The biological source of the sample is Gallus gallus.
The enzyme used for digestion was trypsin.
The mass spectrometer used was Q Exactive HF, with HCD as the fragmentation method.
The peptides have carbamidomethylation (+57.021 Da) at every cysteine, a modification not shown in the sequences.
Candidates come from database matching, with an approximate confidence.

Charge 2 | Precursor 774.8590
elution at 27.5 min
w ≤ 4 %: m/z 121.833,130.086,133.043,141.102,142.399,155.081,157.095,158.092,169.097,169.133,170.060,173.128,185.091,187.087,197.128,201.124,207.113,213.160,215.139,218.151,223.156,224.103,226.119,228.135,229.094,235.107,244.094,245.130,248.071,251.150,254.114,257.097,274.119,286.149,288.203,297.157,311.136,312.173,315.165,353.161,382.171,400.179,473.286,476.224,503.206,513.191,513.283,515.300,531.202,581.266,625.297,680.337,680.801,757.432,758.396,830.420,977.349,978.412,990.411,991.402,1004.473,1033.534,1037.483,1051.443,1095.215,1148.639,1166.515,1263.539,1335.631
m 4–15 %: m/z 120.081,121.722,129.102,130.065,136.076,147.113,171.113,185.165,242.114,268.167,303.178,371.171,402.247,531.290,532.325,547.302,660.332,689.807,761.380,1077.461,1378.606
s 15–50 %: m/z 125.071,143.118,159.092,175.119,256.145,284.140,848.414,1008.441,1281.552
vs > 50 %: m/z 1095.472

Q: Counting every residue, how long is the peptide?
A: 13 residues long.

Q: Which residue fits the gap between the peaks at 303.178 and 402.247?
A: The two peaks differ by 99.069; this matches valine (V), residue mass 99.068.

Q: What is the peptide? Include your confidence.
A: GLPWSCSTEEVQR [very strong, 99%]

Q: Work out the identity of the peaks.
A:
133.04	C(cam) immonium
143.12	a2
158.09	y1-NH3
159.09	W immonium
171.11	b2
175.12	y1
228.14	int(VQ)
248.07	int(SC)
256.15	int(PW-CO)
268.17	b3
274.12	int(WS)
284.14	int(PW)
286.15	y2-NH3
303.18	y2
353.16	int(PWS-H2O)
371.17	int(PWS)
402.25	y3
513.28	y4-H2O
531.20	int(PWSC)
531.29	y4
660.33	y5
680.80	y11-H2O(2+)
689.81	y11(2+)
761.38	y6
848.41	y7
1008.44	y8
1077.46	y9-H2O
1095.47	y9
1263.54	y10-H2O
1281.55	y10
1378.61	y11

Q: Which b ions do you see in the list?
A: b2 and b3.

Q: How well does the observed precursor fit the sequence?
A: Theoretical m/z = 774.8592, thus error = -0.3 ppm.